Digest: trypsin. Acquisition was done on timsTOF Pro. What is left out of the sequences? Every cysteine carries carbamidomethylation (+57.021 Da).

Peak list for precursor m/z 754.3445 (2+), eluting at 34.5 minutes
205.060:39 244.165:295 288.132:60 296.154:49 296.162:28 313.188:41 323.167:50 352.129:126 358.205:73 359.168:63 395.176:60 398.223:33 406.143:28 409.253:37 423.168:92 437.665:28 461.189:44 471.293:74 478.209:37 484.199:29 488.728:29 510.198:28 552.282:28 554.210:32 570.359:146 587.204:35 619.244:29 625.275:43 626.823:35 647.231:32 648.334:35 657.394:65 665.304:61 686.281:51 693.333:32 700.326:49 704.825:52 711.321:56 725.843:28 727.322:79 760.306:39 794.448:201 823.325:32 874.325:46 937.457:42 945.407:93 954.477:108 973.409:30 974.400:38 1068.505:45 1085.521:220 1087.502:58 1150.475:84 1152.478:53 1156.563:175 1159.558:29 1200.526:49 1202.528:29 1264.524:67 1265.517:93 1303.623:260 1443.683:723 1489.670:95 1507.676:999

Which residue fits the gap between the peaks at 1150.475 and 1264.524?
The gap equals 114.049 and corresponds to asparagine (N), which has a residue mass of 114.043.

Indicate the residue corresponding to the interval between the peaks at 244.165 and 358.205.
The spacing of 114.040 matches asparagine (N), whose residue mass is 114.043.

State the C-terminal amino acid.
Lysine (K)

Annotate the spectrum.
{"244.165": "y2", "358.205": "y3", "471.293": "y4", "570.359": "y5", "657.394": "y6", "794.448": "y7", "954.477": "y8", "1085.521": "y9", "1156.563": "y10", "1303.623": "y11", "725.843": "y12^2", "352.129": "b3", "423.168": "b4", "554.210": "b5", "1150.475": "b10", "1264.524": "b11", "937.457": "y8-NH3", "1068.505": "y9-NH3", "288.132": "b3-CH4SO", "359.168": "b4-CH4SO", "874.325": "b8-CH4SO", "510.198": "b9-H2O^2", "1200.526": "b11-CH4SO", "395.176": "a4", "1507.676": "precursor", "484.199": "int. CHSV", "1265.517": "b11 13C"}

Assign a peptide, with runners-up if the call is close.
GM(ox)FAMCHSVINPK [0.99]

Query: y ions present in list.
y2, y3, y4, y5, y6, y7, y8, y9, y10, y11 and y12.

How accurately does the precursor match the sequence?
A theoretical m/z of 754.3464 puts the error at -2.5 ppm.

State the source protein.
VWFD domain-containing protein (A0A8D0CRE4, Sander lucioperca), residues 539 to 551; it is shared, with other genes numbering 2.

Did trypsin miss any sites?
None.